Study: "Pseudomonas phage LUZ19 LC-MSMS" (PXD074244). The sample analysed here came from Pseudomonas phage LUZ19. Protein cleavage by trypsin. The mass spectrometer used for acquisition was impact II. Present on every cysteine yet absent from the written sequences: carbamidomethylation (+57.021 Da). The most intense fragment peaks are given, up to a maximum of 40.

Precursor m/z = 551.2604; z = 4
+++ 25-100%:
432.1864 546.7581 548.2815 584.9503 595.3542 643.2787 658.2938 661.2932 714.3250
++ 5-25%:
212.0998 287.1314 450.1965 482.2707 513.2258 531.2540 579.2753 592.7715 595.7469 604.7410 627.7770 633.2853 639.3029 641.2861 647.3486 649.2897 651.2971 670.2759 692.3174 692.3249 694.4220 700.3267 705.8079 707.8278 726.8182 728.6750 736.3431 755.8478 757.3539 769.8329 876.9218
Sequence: no confident match
Precursor neutral mass: 2201.012 Da